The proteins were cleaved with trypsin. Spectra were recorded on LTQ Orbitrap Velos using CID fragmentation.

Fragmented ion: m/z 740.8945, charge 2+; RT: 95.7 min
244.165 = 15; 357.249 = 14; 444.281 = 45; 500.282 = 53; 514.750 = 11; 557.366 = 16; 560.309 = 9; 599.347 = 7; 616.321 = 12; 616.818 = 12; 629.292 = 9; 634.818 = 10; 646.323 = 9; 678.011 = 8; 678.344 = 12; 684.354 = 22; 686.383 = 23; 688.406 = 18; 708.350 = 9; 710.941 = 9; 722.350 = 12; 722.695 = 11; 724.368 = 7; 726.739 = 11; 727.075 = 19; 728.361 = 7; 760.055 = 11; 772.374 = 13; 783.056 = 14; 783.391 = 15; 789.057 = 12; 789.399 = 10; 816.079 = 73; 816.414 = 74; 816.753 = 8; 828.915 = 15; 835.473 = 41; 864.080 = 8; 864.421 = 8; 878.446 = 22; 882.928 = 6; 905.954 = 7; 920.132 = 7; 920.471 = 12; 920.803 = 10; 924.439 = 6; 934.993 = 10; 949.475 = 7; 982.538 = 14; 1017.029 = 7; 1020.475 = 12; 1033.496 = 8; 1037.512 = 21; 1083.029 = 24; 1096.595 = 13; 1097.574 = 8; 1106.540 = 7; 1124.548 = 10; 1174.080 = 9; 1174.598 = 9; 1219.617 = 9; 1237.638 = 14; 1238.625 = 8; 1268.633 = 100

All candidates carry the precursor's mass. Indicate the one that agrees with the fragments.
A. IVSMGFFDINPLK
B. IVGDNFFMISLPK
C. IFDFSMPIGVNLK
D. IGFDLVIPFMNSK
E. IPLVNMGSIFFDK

IVGDNFFMISLPK, labeled B.

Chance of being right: 0.99
Ion assignments:
  244.165 y2
  357.249 y3
  444.281 y4
  557.366 y5
  688.406 y6
  835.473 y7
  982.538 y8
  1096.595 y9
  1268.633 y11
  634.818 y11(2+)
  684.354 y12(2+)
  646.323 b6
  1037.512 b9
  1124.548 b10
  1237.638 b11
  629.292 b6-NH3
  1020.475 b9-NH3
  1106.540 b10-H2O
  1219.617 b11-H2O